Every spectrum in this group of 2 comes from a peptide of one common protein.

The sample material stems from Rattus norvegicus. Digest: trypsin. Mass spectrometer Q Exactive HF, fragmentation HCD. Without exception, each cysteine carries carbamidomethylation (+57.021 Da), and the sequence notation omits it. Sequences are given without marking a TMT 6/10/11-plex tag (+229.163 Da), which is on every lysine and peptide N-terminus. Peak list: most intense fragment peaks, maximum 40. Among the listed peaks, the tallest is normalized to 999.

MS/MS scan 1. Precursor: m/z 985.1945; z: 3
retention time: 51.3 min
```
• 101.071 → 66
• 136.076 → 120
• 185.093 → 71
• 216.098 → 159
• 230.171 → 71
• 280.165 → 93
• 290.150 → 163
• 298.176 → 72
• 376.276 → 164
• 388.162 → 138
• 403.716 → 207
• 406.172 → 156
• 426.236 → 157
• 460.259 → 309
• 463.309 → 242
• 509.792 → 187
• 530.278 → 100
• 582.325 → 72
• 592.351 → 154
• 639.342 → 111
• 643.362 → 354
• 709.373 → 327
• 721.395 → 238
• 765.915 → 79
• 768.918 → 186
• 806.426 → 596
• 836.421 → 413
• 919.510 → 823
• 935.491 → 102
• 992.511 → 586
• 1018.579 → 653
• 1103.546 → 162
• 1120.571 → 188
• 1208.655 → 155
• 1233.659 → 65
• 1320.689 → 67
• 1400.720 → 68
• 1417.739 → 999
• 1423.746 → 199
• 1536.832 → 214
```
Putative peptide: GNEIYLVW(+3.99)SQLPSLQGVDEESK
Est. probability: 90%
Other possibilities: nothing close
Fragment ions: 376.276 -> y1; 463.309 -> y2; 592.351 -> y3; 721.395 -> y4; 836.421 -> y5; 935.491 -> y6; 992.511 -> y7; 1120.571 -> y8; 1233.659 -> y9; 1320.689 -> y10; 1417.739 -> y11; 709.373 -> y11++; 765.915 -> y12++; 530.278 -> b3; 643.362 -> b4; 806.426 -> b5; 919.510 -> b6; 1018.579 -> b7; 1208.655 -> b8; 1423.746 -> b10; 1536.832 -> b11; 1103.546 -> y8-NH3; 1400.720 -> y11-NH3; 185.093 -> internal-PS; 216.098 -> internal-SQ; 280.165 -> internal-LPS-H2O; 290.150 -> internal-VW(+3.99); 298.176 -> internal-LPS; 388.162 -> internal-W(+3.99)SQ-H2O; 406.172 -> internal-W(+3.99)SQ; 426.236 -> internal-SQLP; 582.325 -> internal-PSLQGV; 101.071 -> Q immonium; 136.076 -> Y immonium; 230.171 -> whole tag

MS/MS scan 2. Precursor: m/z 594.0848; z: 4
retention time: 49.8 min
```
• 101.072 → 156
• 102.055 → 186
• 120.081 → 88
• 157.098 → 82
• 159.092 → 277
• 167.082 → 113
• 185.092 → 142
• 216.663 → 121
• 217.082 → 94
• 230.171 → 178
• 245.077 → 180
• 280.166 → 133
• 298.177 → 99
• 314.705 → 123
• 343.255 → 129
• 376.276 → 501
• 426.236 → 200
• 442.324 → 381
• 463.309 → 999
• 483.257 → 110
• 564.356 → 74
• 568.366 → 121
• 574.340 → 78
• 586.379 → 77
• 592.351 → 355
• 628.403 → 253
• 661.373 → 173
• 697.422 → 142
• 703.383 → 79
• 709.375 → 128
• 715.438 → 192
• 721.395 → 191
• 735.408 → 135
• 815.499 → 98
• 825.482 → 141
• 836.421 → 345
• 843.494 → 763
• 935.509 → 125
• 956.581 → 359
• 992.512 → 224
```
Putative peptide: LVWSQLPSLQGVDEESK
Est. probability: 99%
Other possibilities: nothing close
Fragment ions: 376.276 -> y1; 463.309 -> y2; 592.351 -> y3; 721.395 -> y4; 836.421 -> y5; 992.512 -> y7; 709.375 -> y11++; 343.255 -> b1; 442.324 -> b2; 628.403 -> b3; 715.438 -> b4; 843.494 -> b5; 956.581 -> b6; 574.340 -> y3-H2O; 703.383 -> y4-H2O; 697.422 -> b4-H2O; 825.482 -> b5-H2O; 815.499 -> a5; 157.098 -> internal-GV; 167.082 -> internal-PS-H2O; 185.092 -> internal-PS; 217.082 -> internal-ES; 245.077 -> internal-DE; 280.166 -> internal-LPS-H2O; 298.177 -> internal-LPS; 426.236 -> internal-SQLP; 483.257 -> internal-PSLQG; 101.072 -> Q immonium; 102.055 -> E immonium; 159.092 -> W immonium; 230.171 -> whole tag

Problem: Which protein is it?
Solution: Prolactin (Prl, P01237).

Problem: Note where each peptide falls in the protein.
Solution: GNEIYLVWSQLPSLQGVDEESK (170-191), LVWSQLPSLQGVDEESK (175-191).

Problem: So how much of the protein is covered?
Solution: Sequence coverage is 10% (22 of 226 residues).